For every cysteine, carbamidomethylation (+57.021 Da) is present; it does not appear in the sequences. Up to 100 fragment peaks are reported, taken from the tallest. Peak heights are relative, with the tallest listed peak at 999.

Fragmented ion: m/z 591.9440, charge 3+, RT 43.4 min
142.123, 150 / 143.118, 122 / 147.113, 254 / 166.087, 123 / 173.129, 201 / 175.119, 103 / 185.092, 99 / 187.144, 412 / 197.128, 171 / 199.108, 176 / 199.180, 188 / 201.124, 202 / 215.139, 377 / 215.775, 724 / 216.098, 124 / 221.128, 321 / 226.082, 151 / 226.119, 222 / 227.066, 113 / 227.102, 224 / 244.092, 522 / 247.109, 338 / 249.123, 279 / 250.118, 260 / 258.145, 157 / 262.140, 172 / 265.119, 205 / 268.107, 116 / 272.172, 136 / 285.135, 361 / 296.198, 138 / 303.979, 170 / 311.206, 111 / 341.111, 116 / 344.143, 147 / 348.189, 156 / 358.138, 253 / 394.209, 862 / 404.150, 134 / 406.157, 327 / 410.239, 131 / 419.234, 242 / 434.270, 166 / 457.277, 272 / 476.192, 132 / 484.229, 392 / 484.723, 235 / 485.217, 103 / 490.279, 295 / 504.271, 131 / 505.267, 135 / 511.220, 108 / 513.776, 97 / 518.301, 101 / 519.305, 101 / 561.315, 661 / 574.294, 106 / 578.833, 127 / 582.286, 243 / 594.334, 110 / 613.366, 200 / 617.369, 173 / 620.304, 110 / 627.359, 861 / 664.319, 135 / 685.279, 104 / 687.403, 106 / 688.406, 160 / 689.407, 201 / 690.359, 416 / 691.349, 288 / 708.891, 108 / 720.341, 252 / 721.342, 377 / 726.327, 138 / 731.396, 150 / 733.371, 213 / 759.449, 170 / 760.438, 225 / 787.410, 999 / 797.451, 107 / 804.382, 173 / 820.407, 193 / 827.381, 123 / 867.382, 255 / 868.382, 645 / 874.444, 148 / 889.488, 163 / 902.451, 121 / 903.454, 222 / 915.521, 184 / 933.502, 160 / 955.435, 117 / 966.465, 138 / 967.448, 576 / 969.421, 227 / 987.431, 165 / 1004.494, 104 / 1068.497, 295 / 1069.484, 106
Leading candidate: FHPESQSSSPEAAFPR (confidence 99%)
PTMs: none
Formula: C78H112N22O26
Calculated mass: 1772.8118 Da
Intensity explained: 18%
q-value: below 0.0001
Source protein: Zinc finger protein 280C (ZNF280C, F1N3D2)
Protein's organism: Bos taurus
Stretches of unproven order: F1-H2, P3-Q6, A13-F14
Annotation: y1 = 175.119, y2 = 272.172, y4 = 490.279, y5 = 561.315, y6 = 690.359, y7 = 787.410, y7²⁺ = 394.209, y8 = 874.444, b2 = 285.135, b6 = 726.327

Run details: The sample was prepared from Bos taurus. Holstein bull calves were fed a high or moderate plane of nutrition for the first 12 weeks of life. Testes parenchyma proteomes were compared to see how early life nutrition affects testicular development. Experimental condition: material: testes parenchyma. Proteins were subjected to digestion with trypsin. Spectra were recorded on Q Exactive using HCD fragmentation.